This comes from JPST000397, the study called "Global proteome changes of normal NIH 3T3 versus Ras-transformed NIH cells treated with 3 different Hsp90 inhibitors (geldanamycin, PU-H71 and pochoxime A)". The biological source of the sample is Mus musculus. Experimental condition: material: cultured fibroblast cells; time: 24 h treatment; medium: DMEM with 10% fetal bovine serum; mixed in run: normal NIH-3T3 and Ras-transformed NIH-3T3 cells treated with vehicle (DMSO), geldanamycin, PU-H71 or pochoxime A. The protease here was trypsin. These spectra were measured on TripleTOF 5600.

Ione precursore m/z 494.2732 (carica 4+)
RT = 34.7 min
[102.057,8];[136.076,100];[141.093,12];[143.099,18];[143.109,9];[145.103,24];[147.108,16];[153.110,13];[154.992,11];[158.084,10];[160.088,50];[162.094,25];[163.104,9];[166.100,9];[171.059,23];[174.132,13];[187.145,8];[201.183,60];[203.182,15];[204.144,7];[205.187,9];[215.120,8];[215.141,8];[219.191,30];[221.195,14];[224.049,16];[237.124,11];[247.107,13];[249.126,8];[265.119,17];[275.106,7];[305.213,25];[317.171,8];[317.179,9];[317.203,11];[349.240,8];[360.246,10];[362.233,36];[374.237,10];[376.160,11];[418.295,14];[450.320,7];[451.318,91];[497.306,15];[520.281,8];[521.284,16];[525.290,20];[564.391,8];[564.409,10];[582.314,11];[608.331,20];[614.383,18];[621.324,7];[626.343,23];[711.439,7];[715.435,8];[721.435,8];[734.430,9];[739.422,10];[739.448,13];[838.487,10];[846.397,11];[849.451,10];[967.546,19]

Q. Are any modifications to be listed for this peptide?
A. Yes, specifically an iTRAQ 8-plex tag on the N-terminus and an iTRAQ 8-plex tag on K11.

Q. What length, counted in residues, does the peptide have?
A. A total of 11 residues.

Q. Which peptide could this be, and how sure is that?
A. {"[+304.2054]-GYTLVEYETYK[+304.2054]": "confident, 99%"}

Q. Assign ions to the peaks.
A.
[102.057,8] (n/a);[136.076,100] (Imm-Y);[141.093,12] (n/a);[143.099,18] (n/a);[143.109,9] (n/a);[145.103,24] (n/a);[147.108,16] (n/a);[153.110,13] (n/a);[154.992,11] (n/a);[158.084,10] (n/a);[160.088,50] (n/a);[162.094,25] (n/a);[163.104,9] (n/a);[166.100,9] (n/a);[171.059,23] (n/a);[174.132,13] (n/a);[187.145,8] (n/a);[201.183,60] (n/a);[203.182,15] (n/a);[204.144,7] (n/a);[205.187,9] (n/a);[215.120,8] (n/a);[215.141,8] (n/a);[219.191,30] (n/a);[221.195,14] (n/a);[224.049,16] (n/a);[237.124,11] (n/a);[247.107,13] (n/a);[249.126,8] (n/a);[265.119,17] (n/a);[275.106,7] (n/a);[305.213,25] (tag ion);[317.171,8] (n/a);[317.179,9] (n/a);[317.203,11] (n/a);[349.240,8] (n/a);[360.246,10] (n/a);[362.233,36] (b1);[374.237,10] (n/a);[376.160,11] (n/a);[418.295,14] (n/a);[450.320,7] (n/a);[451.318,91] (y1);[497.306,15] (a2);[520.281,8] (n/a);[521.284,16] (n/a);[525.290,20] (b2);[564.391,8] (n/a);[564.409,10] (n/a);[582.314,11] (n/a);[608.331,20] (b3-18);[614.383,18] (y2);[621.324,7] (n/a);[626.343,23] (b3);[711.439,7] (n/a);[715.435,8] (y3);[721.435,8] (n/a);[734.430,9] (n/a);[739.422,10] (b4);[739.448,13] (n/a);[838.487,10] (b5);[846.397,11] (n/a);[849.451,10] (n/a);[967.546,19] (b6)

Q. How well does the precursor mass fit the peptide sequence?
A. The theoretical value, m/z 494.2725, yields a relative error of +1.5 ppm.

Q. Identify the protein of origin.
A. RNA-binding protein 8A (Rbm8a, Q9CWZ3), residues 115 to 125; the same sequence is also encoded elsewhere (other genes: 1).